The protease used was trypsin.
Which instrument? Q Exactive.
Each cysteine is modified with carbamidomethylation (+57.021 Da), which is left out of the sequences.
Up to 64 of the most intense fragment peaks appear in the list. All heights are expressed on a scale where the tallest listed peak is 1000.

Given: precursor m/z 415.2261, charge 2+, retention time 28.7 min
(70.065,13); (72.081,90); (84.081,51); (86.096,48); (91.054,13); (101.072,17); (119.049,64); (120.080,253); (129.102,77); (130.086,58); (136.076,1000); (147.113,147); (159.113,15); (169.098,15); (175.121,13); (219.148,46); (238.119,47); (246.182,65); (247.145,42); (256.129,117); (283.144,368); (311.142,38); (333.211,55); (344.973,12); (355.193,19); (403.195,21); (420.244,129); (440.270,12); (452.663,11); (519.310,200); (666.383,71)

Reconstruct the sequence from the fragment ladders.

The precursor appears at m/z 415.2261 with charge 2+; its neutral mass is 828.438 Da.

y ladder, read from the C-terminal end, beginning with water plus a proton (19.018):
y1 147.113: +128.095 = K
y2 246.182: +99.069 = V
y3 333.211: +87.029 = S
y4 420.244: +87.033 = S
y5 519.310: +99.066 = V
y6 666.383: +147.073 = F
Whole peptide (MH+) minus the last y ion: 163.06 = Y

The match is YFVSSVK (calculated mass 828.438 Da).

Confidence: confident
Fragment assignments:
72.08,V immonium
84.08,K-NH3 immonium
120.08,F immonium
129.10,y1-H2O
130.09,y1-NH3
136.08,Y immonium
147.11,y1
219.15,int FV-CO
246.18,y2
247.15,int FV
283.14,a2
311.14,b2
333.21,y3
420.24,y4
519.31,y5
666.38,y6